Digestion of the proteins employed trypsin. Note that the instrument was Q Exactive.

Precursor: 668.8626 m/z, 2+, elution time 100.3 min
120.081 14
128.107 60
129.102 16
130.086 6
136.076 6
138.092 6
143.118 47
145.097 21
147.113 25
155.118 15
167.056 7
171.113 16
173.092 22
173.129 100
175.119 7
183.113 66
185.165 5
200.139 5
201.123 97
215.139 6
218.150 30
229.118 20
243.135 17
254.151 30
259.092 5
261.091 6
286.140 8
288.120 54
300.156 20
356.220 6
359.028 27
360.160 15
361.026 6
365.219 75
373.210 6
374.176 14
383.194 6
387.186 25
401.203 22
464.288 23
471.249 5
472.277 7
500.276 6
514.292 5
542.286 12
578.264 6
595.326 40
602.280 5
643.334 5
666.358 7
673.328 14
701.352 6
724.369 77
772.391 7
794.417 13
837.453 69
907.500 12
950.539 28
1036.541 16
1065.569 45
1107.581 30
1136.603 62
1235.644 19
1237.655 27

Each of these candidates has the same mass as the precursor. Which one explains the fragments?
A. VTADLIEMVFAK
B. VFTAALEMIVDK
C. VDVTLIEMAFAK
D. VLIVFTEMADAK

Answer A: VTADLIEMVFAK.

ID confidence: very high
Fragment matches: 147.113 is y1 +K, 218.150 is y2 +A, 365.219 is y3 +F, 464.288 is y4 +V, 595.326 is y5 +M, 724.369 is y6 +E, 837.453 is y7 +I, 950.539 is y8 +L, 1065.569 is y9 +D, 1136.603 is y10 +A, 1237.655 is y11 +T, 201.123 is b2 +VT, 387.186 is b4 +AD, 500.276 is b5 +L, 129.102 is y1-H2O, 130.086 is y1-NH3, 200.139 is y2-H2O, 183.113 is b2-H2O, 254.151 is b3-H2O, 173.129 is a2, 472.277 is a5, 145.097 is internal TA-CO, 173.092 is internal TA, 215.139 is internal IE-CO, 229.118 is internal DL, 243.135 is internal IE, 261.091 is internal EM, 288.120 is internal TAD, 300.156 is internal ADL, 356.220 is internal LIE, 360.160 is internal EMV, 374.176 is internal IEM, 401.203 is internal TADL, 471.249 is internal DLIE, 120.081 is F immonium